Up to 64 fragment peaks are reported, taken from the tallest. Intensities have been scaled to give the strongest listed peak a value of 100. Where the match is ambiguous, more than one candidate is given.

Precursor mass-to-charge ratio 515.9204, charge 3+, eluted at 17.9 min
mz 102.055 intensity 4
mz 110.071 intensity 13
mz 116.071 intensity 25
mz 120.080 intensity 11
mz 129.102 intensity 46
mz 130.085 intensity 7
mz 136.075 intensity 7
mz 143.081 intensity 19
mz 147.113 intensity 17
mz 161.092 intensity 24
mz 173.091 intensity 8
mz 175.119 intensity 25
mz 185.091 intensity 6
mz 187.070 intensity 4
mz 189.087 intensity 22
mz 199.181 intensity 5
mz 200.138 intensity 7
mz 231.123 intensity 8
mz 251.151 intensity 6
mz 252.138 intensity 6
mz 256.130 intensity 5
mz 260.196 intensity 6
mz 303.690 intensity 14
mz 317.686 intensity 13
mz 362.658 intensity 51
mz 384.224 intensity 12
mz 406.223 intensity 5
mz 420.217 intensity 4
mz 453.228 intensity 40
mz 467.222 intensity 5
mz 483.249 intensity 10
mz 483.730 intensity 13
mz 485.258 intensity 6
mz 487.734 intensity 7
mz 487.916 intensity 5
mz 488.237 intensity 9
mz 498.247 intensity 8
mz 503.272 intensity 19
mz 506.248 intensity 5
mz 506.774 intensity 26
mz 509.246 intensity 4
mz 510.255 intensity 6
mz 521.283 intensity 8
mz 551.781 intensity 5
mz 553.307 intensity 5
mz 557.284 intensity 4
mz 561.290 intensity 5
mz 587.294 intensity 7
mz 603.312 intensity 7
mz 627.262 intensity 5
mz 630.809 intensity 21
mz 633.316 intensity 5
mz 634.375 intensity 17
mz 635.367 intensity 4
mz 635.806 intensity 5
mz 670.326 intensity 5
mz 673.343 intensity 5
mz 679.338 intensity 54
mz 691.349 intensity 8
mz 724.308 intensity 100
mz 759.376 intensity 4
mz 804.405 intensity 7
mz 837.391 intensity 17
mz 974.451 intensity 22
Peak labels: y1 175.119; y3 467.222; y4 627.262; y5 724.308; y5^2+ 362.658; y6 837.391; y7 974.451; y7^2+ 487.734; y8^2+ 551.781; y9^2+ 587.294; y10^2+ 630.809; y11^2+ 679.338; y11^3+ 453.228; b2 189.087; y11-H2O^2+ 670.326; b7-H2O 691.349; a2 161.092; int. PS 185.091; int. AK 200.138; int. HI 251.151; int. PSA 256.130; int. PSAK 384.224; int. PSAKH 521.283; imm. E 102.055; imm. H 110.071; imm. Y 136.075
Proposed peptide: STPSAKHIPC(cam)YER
Confidence in the match: 99%
Elemental formula: C66H104N20O21S
Calculated mass: 1544.7406 Da
Error: -0.8 ppm
Share of listed intensity explained: 56%
Bonds covered: 10 of 12

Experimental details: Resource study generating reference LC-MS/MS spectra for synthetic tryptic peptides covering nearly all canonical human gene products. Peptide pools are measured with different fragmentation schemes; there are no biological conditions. The data were collected using HCD fragmentation. Sample: chemically synthesised peptides.